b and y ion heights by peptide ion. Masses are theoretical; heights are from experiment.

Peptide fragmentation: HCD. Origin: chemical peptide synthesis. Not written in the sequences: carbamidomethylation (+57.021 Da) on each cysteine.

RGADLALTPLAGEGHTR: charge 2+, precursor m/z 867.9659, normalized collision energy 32
(175.119 49) [y1] | (276.167 8) [y2] | (400.194 100) [b4] | (470.247 29) [y4] | (513.278 6) [b5] | (730.386 10) [b15^2] | (780.910 8) [b16^2] | (798.447 16) [b8] | (840.432 10) [y8] | (937.485 17) [y9] |
(1151.617 9) [y11] | (1265.685 13) [b13] | (1322.706 8) [b14] | (1335.738 69) [y13]

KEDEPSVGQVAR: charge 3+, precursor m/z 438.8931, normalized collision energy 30
(175.119 17) [y1] | (246.156 14) [y2] | (258.145 4) [b2] | (265.656 2) [y5^2] | (315.190 2) [y6^2] | (343.653 2) [b6^2] | (345.224 29) [y3] | (373.172 3) [b3] | (407.233 4) [y8^2] | (471.754 2) [y9^2] |
(473.283 19) [y4] | (502.214 27) [b4] | (530.305 100) [y5] | (629.373 16) [y6] | (686.299 38) [b6] | (716.405 5) [y7] | (785.368 6) [b7] | (970.448 3) [b9]

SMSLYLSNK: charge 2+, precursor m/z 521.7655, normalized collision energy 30
(147.113 6) [y1] | (219.080 34) [b2] | (261.156 13) [y2] | (306.112 16) [b3] | (312.671 1) [y5^2] | (348.188 30) [y3] | (369.213 1) [y6^2] | (419.196 1) [b4] | (461.272 25) [y4] | (478.250 1) [y8^2] |
(582.259 1) [b5] | (624.335 46) [y5] | (737.419 19) [y6] | (824.451 100) [y7] | (955.492 1) [y8]

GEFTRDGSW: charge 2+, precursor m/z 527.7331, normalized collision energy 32
(187.071 32) [b2] | (205.097 31) [y1] | (292.129 9) [y2] | (334.140 3) [b3] | (425.688 5) [b8^2] | (434.701 6) [y7^2] | (464.178 1) [y4] | (499.222 1) [y8^2] | (591.289 6) [b5] | (620.279 19) [y5] |
(706.315 5) [b6] | (721.326 58) [y6] | (763.337 9) [b7] | (850.369 40) [b8] | (868.395 100) [y7]